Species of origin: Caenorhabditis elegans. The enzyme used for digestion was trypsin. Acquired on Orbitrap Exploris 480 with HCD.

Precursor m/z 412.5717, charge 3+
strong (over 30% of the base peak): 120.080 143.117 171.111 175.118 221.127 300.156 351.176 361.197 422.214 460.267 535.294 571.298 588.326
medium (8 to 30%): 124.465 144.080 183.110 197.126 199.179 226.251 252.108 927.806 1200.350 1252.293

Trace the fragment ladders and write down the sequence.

Taking the precursor at m/z 412.5717 with its charge of 3+, we get a neutral mass of 1234.693 Da.

Stepping through the y ions from the C-terminus, beginning from water plus a proton (19.018):
y1 175.118: +156.100 = R
y2 361.197: +186.079 = W
y3 460.267: +99.070 = V
y4 588.326: +128.059 = Q
Last y ion to MH+: 647.37 = an open gap

Series: b; read from: N-terminus; start: a proton (1.007):
b2 252.108: +251.101 = a gap (could be H + N, in either order)
b3 351.176: +99.068 = V
b4 422.214: +71.038 = A
b5 535.294: +113.080 = L/I

From b 535.294, y 588.326 and the neutral mass: 113.09 = L/I

Result: [251.101]VALLQVWR, incomplete where a mass is shown. Any L could be I.

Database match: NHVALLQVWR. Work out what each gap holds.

251.101: NH, 251.102 by calculation
Its calculated mass is 1234.693 Da, and the precursor gives 1234.693.

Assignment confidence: 99%
Fragment annotation:
143.117 → VA-CO internal
171.111 → VA internal
175.118 → y1
252.108 → b2
351.176 → b3
361.197 → y2
422.214 → b4
460.267 → y3
535.294 → b5
571.298 → y4-NH3
588.326 → y4